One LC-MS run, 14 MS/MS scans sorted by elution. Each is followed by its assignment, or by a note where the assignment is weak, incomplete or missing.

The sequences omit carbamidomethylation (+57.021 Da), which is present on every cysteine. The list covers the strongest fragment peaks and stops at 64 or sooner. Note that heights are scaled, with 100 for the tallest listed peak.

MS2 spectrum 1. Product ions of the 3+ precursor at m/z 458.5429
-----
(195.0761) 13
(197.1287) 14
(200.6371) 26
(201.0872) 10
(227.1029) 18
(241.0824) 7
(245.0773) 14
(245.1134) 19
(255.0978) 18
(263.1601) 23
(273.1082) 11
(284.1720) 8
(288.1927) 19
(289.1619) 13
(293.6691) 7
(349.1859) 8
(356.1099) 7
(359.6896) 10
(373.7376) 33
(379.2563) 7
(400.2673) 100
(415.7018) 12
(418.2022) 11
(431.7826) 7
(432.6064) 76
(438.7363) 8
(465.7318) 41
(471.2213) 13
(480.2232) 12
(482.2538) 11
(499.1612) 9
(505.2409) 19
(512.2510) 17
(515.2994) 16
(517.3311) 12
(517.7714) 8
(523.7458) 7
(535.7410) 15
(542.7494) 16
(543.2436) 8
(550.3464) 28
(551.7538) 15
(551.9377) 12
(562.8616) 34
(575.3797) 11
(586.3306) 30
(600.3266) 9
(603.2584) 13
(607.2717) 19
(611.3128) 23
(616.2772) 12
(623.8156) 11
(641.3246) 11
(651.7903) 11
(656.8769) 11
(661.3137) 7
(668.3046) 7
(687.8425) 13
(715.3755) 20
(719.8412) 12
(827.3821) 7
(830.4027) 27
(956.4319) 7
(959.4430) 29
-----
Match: AAEE(me)EDEADPKR (confidence 0.85); alternatively AAE(me)EEDEADPKR (confidence 0.05)
Molecular formula: C55H88N16O25; Precursor error: -2.7 ppm; Matched intensity: 35%; Backbone bonds with an ion: 9 of 11
Marked peaks for the leading candidate:
200.6371  y3++
293.6691  y5++
349.1859  y6-H2O++
400.2673  y3+
415.7018  y7++
471.2213  y8-H2O++
480.2232  y8++
515.2994  y4+
542.7494  y9-H2O++
543.2436  y9-NH3++
551.7538  y9++
586.3306  y5+
607.2717  y10-H2O++
616.2772  y10++
651.7903  y11++
715.3755  y6+
830.4027  y7+
959.4430  y8+

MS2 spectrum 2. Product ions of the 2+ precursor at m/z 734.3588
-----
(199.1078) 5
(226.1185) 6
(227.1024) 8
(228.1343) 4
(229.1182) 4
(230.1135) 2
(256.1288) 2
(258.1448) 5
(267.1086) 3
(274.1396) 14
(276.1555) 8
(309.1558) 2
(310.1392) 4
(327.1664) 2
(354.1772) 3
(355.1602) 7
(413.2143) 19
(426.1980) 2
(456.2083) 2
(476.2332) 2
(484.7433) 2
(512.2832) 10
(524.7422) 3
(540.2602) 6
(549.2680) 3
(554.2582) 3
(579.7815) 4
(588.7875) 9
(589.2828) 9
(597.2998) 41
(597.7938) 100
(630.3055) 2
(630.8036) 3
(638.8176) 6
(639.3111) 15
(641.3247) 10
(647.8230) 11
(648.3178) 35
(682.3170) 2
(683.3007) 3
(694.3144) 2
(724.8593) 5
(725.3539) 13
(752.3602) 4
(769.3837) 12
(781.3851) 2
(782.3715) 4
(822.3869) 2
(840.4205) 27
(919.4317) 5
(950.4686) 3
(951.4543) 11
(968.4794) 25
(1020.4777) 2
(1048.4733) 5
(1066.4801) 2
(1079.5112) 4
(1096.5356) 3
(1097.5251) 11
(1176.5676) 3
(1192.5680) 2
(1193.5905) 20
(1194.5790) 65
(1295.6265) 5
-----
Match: TATPQ(deam)QAQEVHEK (confidence 0.99)
Molecular formula: C61H98N18O24; Precursor error: +2.0 ppm; Matched intensity: 76%; Backbone bonds with an ion: 10 of 12
Marked peaks:
199.1078  internal-TP
227.1024  internal-PQ(deam)
229.1182  internal-EV
256.1288  b3-H2O+
258.1448  y2-H2O+
267.1086  internal-HE
274.1396  b3+
276.1555  y2+
355.1602  internal-PQ(deam)Q
413.2143  y3+
426.1980  internal-PQ(deam)QA
456.2083  internal-TPQ(deam)Q
476.2332  y8-NH3++
484.7433  y8++
512.2832  y4+
540.2602  y9-H2O++
549.2680  y9++
554.2582  internal-PQ(deam)QAQ
588.7875  y10-H2O++
589.2828  y10-NH3++
597.7938  y10++
639.3111  y11-H2O++
641.3247  y5+
648.3178  y11++
683.3007  internal-PQ(deam)QAQE
725.3539  parent-H2O++
752.3602  y6-NH3+
769.3837  y6+
840.4205  y7+
950.4686  y8-H2O+
951.4543  y8-NH3+
968.4794  y8+
1079.5112  y9-H2O+
1097.5251  y9+
1176.5676  y10-H2O+
1192.5680  b11+
1194.5790  y10+
1295.6265  y11+

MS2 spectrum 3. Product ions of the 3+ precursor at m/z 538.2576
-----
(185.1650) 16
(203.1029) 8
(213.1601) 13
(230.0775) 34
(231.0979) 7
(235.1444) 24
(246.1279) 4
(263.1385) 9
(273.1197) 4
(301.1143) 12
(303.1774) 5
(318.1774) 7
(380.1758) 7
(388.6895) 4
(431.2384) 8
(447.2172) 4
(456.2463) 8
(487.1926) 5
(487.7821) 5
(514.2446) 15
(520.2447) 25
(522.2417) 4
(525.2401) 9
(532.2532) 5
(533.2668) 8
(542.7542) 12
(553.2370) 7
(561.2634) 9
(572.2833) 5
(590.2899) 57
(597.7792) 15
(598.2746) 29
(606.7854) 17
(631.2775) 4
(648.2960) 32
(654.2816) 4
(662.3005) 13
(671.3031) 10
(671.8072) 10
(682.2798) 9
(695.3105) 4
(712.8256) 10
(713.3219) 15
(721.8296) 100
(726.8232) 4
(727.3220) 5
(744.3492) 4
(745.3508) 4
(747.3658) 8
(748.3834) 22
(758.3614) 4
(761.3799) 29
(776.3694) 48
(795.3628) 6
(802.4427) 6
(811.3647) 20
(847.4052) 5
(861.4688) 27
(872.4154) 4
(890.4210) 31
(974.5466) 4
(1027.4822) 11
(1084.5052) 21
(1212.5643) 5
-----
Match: AVTEQGHELSNEE(me)R (confidence 0.80); alternatively AVTEQGHELSNE(me)ER (confidence 0.05); alternatively another sequence or form (confidence 0.15)
Marked peaks for the leading candidate:
203.1029  internal-TE-CO
231.0979  internal-TE
318.1774  y2+
447.2172  y3+
514.2446  y8++
532.2532  parent-H2O+++
542.7542  y9++
561.2634  y4+
597.7792  y10-H2O++
598.2746  y10-NH3++
606.7854  y10++
648.2960  y5+
662.3005  y11-H2O++
671.3031  y11++
671.8072  y11++ isotope
712.8256  y12-H2O++
713.3219  y12-NH3++
721.8296  y12++
744.3492  y6-NH3+
761.3799  y6+
872.4154  y7-H2O+
890.4210  y7+
1027.4822  y8+
1084.5052  y9+
1212.5643  y10+

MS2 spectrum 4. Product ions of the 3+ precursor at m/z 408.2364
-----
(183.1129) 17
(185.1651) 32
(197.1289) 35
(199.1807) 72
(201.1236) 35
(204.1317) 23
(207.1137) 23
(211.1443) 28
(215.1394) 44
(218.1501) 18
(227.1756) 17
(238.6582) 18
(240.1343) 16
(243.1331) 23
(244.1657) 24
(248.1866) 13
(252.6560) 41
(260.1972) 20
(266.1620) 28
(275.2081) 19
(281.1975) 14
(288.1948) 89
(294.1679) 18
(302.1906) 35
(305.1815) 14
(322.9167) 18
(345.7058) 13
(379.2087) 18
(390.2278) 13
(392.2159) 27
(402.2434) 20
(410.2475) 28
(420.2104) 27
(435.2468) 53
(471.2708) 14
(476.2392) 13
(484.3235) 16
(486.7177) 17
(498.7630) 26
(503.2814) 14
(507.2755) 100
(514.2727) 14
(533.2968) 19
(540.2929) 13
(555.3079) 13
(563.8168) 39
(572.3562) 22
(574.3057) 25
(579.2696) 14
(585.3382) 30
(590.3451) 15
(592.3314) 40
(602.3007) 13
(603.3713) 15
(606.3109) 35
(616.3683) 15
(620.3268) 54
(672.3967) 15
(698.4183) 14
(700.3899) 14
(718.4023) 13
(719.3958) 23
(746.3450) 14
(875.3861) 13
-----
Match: HRLPVSLS(fo)SAK (confidence 0.75); alternatively HRLPVSLSS(fo)AK (confidence 0.05); alternatively HRLPVS(fo)LSSAK (confidence 0.05)
Marked peaks for the leading candidate:
201.1236  y2-NH3+
204.1317  b3++
218.1501  y2+
252.6560  b4++
294.1679  b2+
302.1906  b5++
305.1815  y3+
345.7058  b6++
390.2278  b3-NH3+
402.2434  b7++
420.2104  y4+
503.2814  b9++
533.2968  y5+
603.3713  b5+
620.3268  y6+
672.3967  b6-H2O+
719.3958  y7+

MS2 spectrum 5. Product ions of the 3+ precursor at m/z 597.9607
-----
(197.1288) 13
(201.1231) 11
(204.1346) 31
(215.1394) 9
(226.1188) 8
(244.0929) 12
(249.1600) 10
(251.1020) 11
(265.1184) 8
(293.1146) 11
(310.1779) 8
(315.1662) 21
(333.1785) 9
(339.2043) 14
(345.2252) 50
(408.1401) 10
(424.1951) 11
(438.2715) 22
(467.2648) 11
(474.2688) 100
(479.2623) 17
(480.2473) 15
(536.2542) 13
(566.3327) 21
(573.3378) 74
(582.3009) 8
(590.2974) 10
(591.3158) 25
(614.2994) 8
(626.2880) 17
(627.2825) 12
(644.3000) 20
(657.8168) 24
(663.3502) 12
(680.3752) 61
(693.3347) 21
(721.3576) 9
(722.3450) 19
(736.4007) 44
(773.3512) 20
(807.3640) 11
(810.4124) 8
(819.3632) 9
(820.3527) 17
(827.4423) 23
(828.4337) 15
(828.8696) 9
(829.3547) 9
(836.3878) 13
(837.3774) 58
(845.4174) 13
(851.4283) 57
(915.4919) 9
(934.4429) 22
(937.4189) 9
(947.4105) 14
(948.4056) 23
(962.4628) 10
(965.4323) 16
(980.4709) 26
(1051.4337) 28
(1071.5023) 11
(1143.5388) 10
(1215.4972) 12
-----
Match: VPLQQNFQDNQFQ(deam)GK (confidence 0.85); alternatively VPLQQNFQDNQ(deam)FQGK (confidence 0.10); alternatively VPLQQNFQDN(deam)QFQGK (confidence 0.05)
Molecular formula: C79H118N22O26; Precursor error: +0.8 ppm; Matched intensity: 32%; Backbone bonds with an ion: 10 of 14
Marked peaks for the leading candidate:
197.1288  b2+
204.1346  y2+
315.1662  y3-H2O+
333.1785  y3+
339.2043  internal-PLQ
438.2715  b4+
467.2648  internal-PLQQ
480.2473  y4+
566.3327  b5+
663.3502  b6-NH3+
680.3752  b6+
722.3450  y6+
810.4124  b7-NH3+
819.3632  y7-H2O+
820.3527  y7-NH3+
827.4423  b7+
837.3774  y7+
948.4056  y8-NH3+
965.4323  y8+

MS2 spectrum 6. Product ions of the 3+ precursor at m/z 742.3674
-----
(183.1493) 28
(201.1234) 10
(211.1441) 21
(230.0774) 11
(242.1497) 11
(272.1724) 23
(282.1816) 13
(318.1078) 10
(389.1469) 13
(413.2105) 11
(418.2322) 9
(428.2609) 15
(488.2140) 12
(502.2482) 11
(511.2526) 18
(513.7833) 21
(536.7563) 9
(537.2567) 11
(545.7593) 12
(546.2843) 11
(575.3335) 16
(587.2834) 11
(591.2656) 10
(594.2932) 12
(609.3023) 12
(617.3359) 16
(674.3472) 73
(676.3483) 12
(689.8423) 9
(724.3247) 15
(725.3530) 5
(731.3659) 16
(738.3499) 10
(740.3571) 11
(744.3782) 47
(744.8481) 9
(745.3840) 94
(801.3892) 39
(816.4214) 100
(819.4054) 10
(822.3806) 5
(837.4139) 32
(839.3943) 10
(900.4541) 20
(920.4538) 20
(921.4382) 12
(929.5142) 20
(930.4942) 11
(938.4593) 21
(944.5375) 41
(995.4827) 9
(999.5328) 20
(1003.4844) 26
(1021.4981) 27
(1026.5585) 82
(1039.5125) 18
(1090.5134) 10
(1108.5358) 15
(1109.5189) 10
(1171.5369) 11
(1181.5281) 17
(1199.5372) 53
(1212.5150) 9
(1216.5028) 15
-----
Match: VTGDHVDLTTCPLAAGAQQE(me)K (confidence 0.85); alternatively another sequence or form (confidence 0.15)
Molecular formula: C93H153N27O34S; Precursor error: +0.4 ppm; Matched intensity: 57%; Backbone bonds with an ion: 13 of 20
Marked peaks:
183.1493  internal-PL-CO
201.1234  b2+
211.1441  internal-PL
282.1816  internal-PLA
418.2322  y3+
511.2526  b10-H2O++
513.7833  y10++
546.2843  y4+
591.2656  b11-H2O++
609.3023  b6+
674.3472  y6+
724.3247  b7+
745.3840  y7+
816.4214  y8+
819.4054  b8-H2O+
837.4139  b8+
920.4538  b9-H2O+
929.5142  y9+
938.4593  b9+
1021.4981  b10-H2O+
1026.5585  y10+
1039.5125  b10+
1171.5369  a11+
1181.5281  b11-H2O+
1199.5372  b11+

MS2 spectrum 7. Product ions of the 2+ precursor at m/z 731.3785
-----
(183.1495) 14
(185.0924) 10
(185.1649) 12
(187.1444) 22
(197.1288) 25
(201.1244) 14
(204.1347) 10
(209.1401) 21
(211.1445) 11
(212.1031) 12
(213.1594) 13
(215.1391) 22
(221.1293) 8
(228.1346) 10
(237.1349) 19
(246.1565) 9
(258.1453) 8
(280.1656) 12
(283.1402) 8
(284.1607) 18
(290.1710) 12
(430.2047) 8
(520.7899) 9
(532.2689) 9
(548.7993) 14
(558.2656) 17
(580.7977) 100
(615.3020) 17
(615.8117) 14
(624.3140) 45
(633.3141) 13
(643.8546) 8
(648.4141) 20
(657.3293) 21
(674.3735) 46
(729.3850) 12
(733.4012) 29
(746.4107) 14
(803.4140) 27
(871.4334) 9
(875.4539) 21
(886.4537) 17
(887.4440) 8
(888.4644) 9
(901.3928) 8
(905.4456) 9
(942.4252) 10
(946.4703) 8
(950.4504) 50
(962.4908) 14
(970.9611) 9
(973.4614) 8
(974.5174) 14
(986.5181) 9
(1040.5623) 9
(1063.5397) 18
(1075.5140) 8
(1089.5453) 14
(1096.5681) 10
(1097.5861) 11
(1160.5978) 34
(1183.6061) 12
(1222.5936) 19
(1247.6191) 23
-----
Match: ITSPLM(ox)EPSSIE(me)K (confidence 0.80); alternatively another sequence or form (confidence 0.20)
Marked peaks:
183.1495  internal-PL-CO
185.0924  internal-SP
187.1444  a2+
197.1288  b2-H2O+
201.1244  internal-SI
211.1445  internal-PL
215.1391  b2+
284.1607  b3-H2O+
290.1710  y2+
532.2689  y9++
548.7993  y10-CH4SO++
580.7977  y10++
615.3020  y11-H2O++
624.3140  y11++
674.3735  y6+
803.4140  y7+
886.4537  y8-CH4SO+
950.4504  y8+
1063.5397  y9+
1160.5978  y10+
1247.6191  y11+

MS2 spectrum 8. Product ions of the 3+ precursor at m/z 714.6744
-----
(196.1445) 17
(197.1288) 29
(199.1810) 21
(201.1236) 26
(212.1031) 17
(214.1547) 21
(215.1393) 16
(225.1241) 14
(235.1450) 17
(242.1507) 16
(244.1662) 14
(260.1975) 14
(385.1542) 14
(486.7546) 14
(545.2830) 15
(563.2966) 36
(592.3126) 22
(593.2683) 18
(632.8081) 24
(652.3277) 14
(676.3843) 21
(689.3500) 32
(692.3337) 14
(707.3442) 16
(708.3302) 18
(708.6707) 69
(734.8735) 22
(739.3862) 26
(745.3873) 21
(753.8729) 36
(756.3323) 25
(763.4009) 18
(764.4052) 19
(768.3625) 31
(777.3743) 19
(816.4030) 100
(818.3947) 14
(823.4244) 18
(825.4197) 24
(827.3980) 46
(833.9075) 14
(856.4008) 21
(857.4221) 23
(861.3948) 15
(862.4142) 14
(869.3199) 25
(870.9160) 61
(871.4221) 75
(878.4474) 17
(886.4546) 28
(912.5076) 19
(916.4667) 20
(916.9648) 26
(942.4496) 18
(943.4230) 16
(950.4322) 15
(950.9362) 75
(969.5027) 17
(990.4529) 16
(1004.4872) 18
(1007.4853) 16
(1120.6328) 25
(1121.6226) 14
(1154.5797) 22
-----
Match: QLCSFEIYEVPW(ox)ENRR (confidence 0.70); alternatively QLCSFEIYEVP(ox)WENRR (confidence 0.05); alternatively another sequence or form (confidence 0.25)
Marked peaks for the leading candidate:
214.1547  a2+
225.1241  b2-NH3+
242.1507  b2+
385.1542  b3-NH3+
486.7546  y7++
632.8081  y9++
689.3500  y10++
708.6707  parent-H2O+++
753.8729  y11++
818.3947  y12-H2O++
827.3980  y12++
856.4008  y6-NH3+
862.4142  y13-NH3++
870.9160  y13++
871.4221  y13++ isotope
950.9362  y14++
1007.4853  y15++

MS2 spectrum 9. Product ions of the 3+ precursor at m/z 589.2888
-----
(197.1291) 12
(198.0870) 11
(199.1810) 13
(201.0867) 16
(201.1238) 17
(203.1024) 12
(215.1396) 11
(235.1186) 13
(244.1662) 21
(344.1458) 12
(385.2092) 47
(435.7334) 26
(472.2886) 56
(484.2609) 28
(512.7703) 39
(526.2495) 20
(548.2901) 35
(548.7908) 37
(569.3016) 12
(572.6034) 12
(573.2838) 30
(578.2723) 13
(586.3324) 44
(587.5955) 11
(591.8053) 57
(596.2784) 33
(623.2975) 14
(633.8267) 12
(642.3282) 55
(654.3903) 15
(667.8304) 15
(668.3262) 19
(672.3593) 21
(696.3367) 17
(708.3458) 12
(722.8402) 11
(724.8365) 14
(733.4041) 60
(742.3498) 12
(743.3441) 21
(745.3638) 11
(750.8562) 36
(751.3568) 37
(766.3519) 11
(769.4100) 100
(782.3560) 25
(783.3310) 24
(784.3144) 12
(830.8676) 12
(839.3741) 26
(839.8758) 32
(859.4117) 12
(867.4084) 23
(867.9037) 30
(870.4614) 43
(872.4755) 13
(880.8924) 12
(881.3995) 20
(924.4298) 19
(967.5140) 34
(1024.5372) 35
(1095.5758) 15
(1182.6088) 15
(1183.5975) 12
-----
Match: AEE(me)YEFLTPVEEAPK (confidence 0.75); alternatively AE(me)EYEFLTPVEEAPK (confidence 0.10); alternatively another sequence or form (confidence 0.15)
Marked peaks for the leading candidate:
201.0867  b2+
244.1662  y2+
344.1458  b3+
385.2092  y7++
435.7334  y8++
526.2495  internal-PVEEA
573.2838  y5+
672.3593  y6+
769.4100  y7+
870.4614  y8+

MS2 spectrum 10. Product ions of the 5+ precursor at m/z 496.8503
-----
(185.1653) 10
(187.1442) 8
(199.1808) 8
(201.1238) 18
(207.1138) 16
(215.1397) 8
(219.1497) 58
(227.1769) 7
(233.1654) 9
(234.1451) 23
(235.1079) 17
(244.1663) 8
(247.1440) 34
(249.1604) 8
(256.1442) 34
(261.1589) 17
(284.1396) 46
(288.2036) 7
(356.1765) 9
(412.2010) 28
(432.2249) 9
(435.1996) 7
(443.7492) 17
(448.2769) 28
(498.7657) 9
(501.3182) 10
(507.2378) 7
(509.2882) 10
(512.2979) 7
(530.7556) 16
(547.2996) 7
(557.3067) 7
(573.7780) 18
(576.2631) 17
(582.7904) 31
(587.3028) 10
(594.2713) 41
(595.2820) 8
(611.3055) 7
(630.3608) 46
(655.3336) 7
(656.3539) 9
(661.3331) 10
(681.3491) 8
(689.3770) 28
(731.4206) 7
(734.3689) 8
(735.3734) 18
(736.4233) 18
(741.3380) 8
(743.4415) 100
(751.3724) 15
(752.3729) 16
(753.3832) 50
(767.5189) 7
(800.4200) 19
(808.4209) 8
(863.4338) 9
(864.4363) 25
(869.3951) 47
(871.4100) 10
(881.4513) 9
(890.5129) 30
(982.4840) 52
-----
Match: KAFCSFQIYAVPWQGTM(ox)TLSK with an M+1 precursor (confidence 0.99)
Molecular formula: C114H171N27O31S2; Matched intensity: 35%; Backbone bonds with an ion: 10 of 20
Marked peaks:
234.1451  y2+
412.2010  internal-PWQ
435.1996  b7++
448.2769  y4+
507.2378  b4+
573.7780  y10-H2O++
576.2631  b5-H2O+
582.7904  y10++
594.2713  b5+
735.3734  y7-H2O+
741.3380  b6+
753.3832  y7+
863.4338  y8-H2O+
864.4363  y8-H2O+ isotope
869.3951  b7+
881.4513  y8+
982.4840  b8+

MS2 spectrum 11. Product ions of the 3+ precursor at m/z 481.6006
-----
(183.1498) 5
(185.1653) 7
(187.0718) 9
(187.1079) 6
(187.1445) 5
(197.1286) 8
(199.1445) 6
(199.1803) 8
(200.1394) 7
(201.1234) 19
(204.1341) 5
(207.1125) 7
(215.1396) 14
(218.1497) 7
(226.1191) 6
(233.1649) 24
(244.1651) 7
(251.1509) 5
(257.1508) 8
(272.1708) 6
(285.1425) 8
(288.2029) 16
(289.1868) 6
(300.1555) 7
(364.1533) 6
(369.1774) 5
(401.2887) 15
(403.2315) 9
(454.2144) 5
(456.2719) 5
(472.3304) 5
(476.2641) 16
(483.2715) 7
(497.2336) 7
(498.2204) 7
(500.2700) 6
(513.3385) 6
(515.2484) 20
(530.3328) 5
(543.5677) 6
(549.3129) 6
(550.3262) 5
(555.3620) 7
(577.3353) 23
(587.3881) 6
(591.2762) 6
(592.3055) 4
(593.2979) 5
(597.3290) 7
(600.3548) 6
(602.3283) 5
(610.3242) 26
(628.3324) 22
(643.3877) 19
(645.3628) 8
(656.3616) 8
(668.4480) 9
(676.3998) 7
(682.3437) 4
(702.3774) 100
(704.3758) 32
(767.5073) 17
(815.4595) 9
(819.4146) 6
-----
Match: QSLGELIGT(fo)LNAAK (confidence 0.85); alternatively another sequence or form (confidence 0.15)
Molecular formula: C62H107N17O22; Precursor error: +1.6 ppm; Matched intensity: 39%; Backbone bonds with an ion: 7 of 13
Marked peaks:
200.1394  y2-H2O+
201.1234  y2-NH3+
218.1497  y2+
289.1868  y3+
300.1555  internal-LGE
369.1774  b4-NH3+
403.2315  y4+
456.2719  y9-NH3++
497.2336  b5-H2O+
498.2204  b5-NH3+
515.2484  b5+
610.3242  b6-H2O+
628.3324  b6+
645.3628  y6+
702.3774  y7+
815.4595  y8+

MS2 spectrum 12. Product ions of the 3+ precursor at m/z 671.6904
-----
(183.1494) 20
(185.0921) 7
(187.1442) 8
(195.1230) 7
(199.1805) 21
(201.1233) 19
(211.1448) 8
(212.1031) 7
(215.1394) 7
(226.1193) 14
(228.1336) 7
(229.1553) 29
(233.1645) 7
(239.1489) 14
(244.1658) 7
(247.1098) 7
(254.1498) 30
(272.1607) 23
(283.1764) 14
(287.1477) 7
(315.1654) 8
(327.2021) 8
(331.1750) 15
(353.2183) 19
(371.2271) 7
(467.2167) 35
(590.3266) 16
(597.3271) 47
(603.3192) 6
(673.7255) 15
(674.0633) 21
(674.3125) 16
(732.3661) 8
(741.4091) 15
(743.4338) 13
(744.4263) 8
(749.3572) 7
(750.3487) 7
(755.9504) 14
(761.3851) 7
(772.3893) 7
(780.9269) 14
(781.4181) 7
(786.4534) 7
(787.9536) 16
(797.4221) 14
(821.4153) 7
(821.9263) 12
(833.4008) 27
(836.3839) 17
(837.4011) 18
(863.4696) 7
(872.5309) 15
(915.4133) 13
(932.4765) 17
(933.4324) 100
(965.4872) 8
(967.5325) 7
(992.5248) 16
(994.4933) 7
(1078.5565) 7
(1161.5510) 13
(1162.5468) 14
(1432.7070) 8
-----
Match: GLTVPIASIDIPSGW(ox)DVEK (confidence 0.35); alternatively another sequence or form (confidence 0.65)
Marked peaks:
244.1658  a3+
254.1498  b3-H2O+
272.1607  b3+
353.2183  b4-H2O+
371.2271  b4+
467.2167  y8++
597.3271  internal-PIASID
674.3125  y5-H2O+
749.3572  y6+
821.9263  y15++
836.3839  y7+
915.4133  y8-H2O+
933.4324  y8+
967.5325  b10+
1161.5510  y10+
1162.5468  y10+ isotope
1432.7070  y13+

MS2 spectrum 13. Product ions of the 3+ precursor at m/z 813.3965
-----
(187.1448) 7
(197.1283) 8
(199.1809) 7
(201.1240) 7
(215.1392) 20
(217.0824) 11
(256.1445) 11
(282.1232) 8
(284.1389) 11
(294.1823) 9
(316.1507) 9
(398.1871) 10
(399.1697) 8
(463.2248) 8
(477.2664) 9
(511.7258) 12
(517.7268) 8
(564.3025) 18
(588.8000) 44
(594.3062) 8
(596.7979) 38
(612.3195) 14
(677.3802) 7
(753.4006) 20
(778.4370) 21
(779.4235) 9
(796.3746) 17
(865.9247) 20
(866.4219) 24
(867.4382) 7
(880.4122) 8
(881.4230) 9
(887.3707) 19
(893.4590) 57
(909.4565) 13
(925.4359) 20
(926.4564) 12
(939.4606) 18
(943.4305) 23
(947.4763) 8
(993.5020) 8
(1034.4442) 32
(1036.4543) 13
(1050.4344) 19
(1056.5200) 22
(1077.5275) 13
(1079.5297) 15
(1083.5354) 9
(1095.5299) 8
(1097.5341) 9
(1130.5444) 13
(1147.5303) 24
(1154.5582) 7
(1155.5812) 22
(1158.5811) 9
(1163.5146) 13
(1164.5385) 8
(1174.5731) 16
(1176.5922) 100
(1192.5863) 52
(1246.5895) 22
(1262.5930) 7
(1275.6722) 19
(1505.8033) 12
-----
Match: M(ox)HITLCDFIVPW(ox)DTLSTTQK (confidence 0.70); alternatively another sequence or form (confidence 0.30)
Marked peaks:
398.1871  b3+
477.2664  y4+
517.7268  b8++
564.3025  y5+
594.3062  b5-H2O+
596.7979  y10++
612.3195  b5+
677.3802  y6+
778.4370  y7+
887.3707  b7+
893.4590  y8+
1034.4442  b8+
1083.5354  b9-CH4SO+
1095.5299  y9+
1147.5303  b9+
1174.5731  y10-H2O+
1192.5863  y10+
1246.5895  b10+

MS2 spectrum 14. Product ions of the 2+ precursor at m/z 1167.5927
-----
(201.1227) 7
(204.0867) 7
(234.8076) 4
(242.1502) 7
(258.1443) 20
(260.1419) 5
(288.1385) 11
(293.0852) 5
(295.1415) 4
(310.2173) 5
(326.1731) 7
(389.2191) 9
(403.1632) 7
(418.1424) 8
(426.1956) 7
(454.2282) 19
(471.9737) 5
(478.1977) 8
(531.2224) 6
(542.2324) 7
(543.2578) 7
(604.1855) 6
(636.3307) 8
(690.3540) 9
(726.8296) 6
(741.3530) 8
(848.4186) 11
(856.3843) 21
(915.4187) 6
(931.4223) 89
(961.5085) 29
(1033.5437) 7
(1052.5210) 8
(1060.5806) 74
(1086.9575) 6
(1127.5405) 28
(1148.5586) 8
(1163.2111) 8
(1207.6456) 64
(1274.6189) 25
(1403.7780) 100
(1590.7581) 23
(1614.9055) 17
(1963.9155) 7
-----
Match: unknown

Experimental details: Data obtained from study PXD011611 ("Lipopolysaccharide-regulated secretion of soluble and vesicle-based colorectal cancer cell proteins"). Organism of origin: Homo sapiens. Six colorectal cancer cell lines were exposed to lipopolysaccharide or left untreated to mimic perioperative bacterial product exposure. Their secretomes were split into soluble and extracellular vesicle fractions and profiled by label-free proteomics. Experimental condition: health: colorectal cancer. Protein cleavage by trypsin. The mass spectrometer used was Q Exactive, with HCD as the fragmentation method.